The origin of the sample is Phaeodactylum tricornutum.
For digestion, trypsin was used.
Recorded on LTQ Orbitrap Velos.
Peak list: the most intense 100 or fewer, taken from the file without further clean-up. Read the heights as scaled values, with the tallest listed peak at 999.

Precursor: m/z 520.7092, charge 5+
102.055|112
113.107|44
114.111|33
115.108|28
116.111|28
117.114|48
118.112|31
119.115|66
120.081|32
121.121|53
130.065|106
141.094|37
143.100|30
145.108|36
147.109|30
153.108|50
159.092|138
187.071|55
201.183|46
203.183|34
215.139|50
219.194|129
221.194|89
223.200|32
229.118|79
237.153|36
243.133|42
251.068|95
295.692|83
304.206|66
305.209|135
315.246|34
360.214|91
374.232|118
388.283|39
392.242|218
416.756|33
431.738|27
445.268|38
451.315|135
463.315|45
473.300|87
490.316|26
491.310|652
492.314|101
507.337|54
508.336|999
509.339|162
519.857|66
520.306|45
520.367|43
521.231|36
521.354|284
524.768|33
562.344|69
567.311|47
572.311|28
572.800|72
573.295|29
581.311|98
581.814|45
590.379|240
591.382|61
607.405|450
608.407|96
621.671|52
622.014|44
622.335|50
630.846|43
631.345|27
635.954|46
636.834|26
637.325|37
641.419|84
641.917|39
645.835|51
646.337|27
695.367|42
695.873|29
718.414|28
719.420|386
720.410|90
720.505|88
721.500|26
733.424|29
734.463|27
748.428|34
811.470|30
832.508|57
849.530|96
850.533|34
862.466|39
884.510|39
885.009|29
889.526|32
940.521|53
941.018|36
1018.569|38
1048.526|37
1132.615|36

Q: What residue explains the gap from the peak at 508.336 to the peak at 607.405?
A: Peak-to-peak difference 99.069; matches valine (V), residue mass 99.068.

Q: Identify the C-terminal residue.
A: K (lysine).

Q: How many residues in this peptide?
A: Length: 15 residues.

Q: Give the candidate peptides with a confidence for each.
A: [iTRAQ8plex]-SVVELGENWK[iTRAQ8plex]ELVGK[iTRAQ8plex]
Probability correct: 99%

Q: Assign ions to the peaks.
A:
y2 508.336
b2 491.310
y3 607.405
b4 719.420
b3 590.379
b1 392.242
y2+i 509.339
Imm-W 159.092
y1 451.315
intact tag 305.209
Imm-E 102.055
b2+i 492.314
y3+i 608.407
y5 849.530
b2-H2O 473.300
y6²⁺ 641.419
y3-NH3²⁺ 295.692
internal VE 229.118
internal K[iTRAQ8plex]E 562.344
tag reporter 119.115
y3²⁺ 304.206
b3+i 591.382
b5 832.508
internal GE 187.071
tag reporter 121.121
b11²⁺ 940.521
internal EL-CO 215.139
tag reporter 117.114
a2 463.315
tag reporter 113.107
internal EL 243.133
y6²⁺+i 641.917
internal ENWK[iTRAQ8plex] 862.466
y10²⁺ 884.510
b7 1018.569
b8 1132.615
b11²⁺+i 941.018
internal WK[iTRAQ8plex]E 748.428
y5+i 850.533
y5-NH3²⁺ 416.756
tag reporter 114.111
b6 889.526
tag reporter 118.112
internal NWK[iTRAQ8plex] 733.424
y10²⁺+i 885.009
tag reporter 116.111
tag reporter 115.108
y7²⁺ 734.463

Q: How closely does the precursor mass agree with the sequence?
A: The calculated m/z equals 520.7103; accordingly, the error equals -2.0 ppm.

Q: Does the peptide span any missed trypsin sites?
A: 1, on the C-terminal side of K10.